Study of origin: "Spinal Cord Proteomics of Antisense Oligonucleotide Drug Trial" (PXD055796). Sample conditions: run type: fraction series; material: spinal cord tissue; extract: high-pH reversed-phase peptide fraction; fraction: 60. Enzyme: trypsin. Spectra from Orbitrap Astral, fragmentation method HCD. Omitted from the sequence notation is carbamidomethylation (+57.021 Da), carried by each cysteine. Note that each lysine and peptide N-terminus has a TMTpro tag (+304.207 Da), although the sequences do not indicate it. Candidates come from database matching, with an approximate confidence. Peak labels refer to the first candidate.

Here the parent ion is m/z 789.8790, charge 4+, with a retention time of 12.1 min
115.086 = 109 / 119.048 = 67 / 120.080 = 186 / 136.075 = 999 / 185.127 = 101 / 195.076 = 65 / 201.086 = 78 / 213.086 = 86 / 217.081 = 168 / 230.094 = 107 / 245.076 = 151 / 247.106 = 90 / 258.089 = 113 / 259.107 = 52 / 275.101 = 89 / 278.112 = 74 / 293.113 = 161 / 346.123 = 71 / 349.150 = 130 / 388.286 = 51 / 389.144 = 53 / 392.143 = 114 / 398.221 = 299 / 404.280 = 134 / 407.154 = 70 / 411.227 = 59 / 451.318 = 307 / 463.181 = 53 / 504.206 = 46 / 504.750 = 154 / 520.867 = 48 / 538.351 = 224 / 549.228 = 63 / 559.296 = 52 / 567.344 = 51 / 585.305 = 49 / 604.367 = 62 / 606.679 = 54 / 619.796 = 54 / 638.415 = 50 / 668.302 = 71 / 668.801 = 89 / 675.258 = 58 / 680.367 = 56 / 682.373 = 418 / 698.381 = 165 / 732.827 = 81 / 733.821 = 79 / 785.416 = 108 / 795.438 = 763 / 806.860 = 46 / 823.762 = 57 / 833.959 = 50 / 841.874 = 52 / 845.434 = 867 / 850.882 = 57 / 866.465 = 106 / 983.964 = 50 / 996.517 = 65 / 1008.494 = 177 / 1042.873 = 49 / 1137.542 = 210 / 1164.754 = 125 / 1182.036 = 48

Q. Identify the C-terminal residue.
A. K, lysine.

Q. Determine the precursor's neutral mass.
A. Applying (m/z − 1.00728) × 4 yields 3155.487 Da.

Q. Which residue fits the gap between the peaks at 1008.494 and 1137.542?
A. They sit 129.048 apart, and that matches glutamate (E) (residue mass 129.043).

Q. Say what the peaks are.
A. {"imm. F": 120.080, "imm. Y": 136.075, "internal-AI": 185.127, "internal-AE": 201.086, "internal-TD": 217.081, "internal-PC-CO": 230.094, "internal-DE": 245.076, "internal-PC": 258.089, "internal-YE-H2O": 275.101, "internal-YN": 278.112, "internal-YE": 293.113, "internal-ETD": 346.123, "internal-YNA": 349.150, "internal-EYN-H2O": 389.144, "internal-DEF": 392.143, "y(4) 2+": 398.221, "b(1)": 404.280, "internal-EYN": 407.154, "y(1)": 451.318, "internal-DEFA": 463.181, "y(2)": 538.351, "b(2)": 567.344, "y(3)-H2O": 680.367, "b(3)": 682.373, "y(3)": 698.381, "y(4)": 795.438, "b(4)": 845.434, "y(5)": 866.465, "b(5)": 1008.494, "b(6)": 1137.542}

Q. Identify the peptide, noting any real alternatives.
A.
1. VYDYYETDEFAIAEYNAPCSK - 0.99